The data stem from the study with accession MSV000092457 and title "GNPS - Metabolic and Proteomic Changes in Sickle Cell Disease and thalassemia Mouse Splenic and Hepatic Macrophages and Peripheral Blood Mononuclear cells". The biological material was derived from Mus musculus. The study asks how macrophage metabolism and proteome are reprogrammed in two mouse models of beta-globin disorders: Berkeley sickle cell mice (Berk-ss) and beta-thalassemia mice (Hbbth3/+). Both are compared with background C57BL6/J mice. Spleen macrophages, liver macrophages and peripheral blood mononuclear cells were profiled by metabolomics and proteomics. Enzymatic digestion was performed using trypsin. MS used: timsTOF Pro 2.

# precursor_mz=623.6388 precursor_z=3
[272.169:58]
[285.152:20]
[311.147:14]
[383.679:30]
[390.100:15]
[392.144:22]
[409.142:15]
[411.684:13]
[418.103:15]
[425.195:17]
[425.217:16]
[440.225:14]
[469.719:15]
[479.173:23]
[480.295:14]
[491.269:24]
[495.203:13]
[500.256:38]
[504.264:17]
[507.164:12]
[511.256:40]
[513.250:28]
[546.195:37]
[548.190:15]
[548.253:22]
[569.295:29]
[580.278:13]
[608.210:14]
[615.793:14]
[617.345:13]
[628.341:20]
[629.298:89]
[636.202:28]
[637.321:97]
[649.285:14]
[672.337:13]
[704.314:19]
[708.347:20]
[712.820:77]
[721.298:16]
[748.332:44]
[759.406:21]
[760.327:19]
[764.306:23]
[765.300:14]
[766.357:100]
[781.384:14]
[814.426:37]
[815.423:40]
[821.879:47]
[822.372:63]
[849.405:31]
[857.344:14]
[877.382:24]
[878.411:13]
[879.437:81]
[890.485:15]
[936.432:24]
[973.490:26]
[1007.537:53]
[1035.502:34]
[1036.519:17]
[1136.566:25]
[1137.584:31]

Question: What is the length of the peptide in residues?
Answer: 15 residues long.

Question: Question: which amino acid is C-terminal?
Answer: R, arginine.

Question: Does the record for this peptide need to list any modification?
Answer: Yes. Present: trioxidation on C5.

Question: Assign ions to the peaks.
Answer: 272.169 (y2 +PR), 500.256 (y4 +NN), 629.298 (y5 +E), 766.357 (y6 +H), 383.679 (y6²⁺), 879.437 (y7 +L), 440.225 (y7²⁺), 1007.537 (y8 +K), 504.264 (y8²⁺), 1136.566 (y9 +E), 637.321 (y10²⁺ +H), 712.820 (y11²⁺ +C(triox)), 748.332 (y12²⁺ +A), 821.879 (y13²⁺ +F), 548.253 (y13³⁺), 878.411 (y14²⁺ +I), 704.314 (y11-NH3²⁺), 418.103 (int(C(triox)HE)), 507.164 (int(FAC(triox)H)), 546.195 (int(C(triox)HEK))

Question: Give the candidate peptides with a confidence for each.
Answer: LIFAC(triox)HEKLHENNPR (fairly high, 90%)